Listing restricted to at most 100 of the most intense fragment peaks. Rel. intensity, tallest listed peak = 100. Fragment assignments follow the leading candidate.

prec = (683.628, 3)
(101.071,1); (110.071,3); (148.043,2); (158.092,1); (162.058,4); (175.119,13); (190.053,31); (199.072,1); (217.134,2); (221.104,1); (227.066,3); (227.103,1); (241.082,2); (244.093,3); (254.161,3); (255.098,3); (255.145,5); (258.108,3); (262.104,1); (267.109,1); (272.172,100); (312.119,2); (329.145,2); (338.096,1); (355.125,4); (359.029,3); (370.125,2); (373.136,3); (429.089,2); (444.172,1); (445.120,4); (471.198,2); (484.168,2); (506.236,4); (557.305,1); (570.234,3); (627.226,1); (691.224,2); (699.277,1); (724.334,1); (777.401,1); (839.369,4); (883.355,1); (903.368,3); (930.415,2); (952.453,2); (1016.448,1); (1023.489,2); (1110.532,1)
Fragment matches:
- 101.07: Imm-Q
- 110.07: Imm-H
- 158.09: y1-17
- 162.06: a1
- 175.12: y1
- 190.05: b1
- 244.09: int. DQ
- 254.16: y2-18
- 255.10: b2-64
- 255.15: y2-17
- 258.11: int. QE
- 267.11: int. EH
- 272.17: y2
- 329.15: int. QEA
- 355.13: int. EDQ-18
- 370.13: b3-64
- 373.14: int. EDQ
- 444.17: int. DQEA
- 471.20: int. GFEH
- 557.31: y5
- 627.23: b5-64
- 691.22: b5
- 777.40: y7-64
- 930.42: y16(2+)
- 1110.53: y10-64
Leading candidate: [Acetyl]-M[Oxidation]EDQEALGFEHM[Oxidation]GLDPR
Confidence: 90%
Lower-ranked matches: n/a
PTMs: acetylation on the N-terminus, oxidation on M1 and oxidation on M12 | Share of listed intensity explained: 79% | Bond coverage: 5 of 16 | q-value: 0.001 | Protein match: Probable ATP-dependent RNA helicase DDX56 (Ddx56, A0A0G2K0E0) | Measured neutral mass: 2047.862 Da | Order not shown by the fragments: E2-E5, A6-M12, G13-D15

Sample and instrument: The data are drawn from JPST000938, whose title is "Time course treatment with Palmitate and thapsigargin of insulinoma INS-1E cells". Sample from Rattus rattus. Sample details: material: INS-1E insulinoma cells; strain: INS-1E. The protease used was trypsin. Run on LTQ Orbitrap Velos, fragmented with HCD.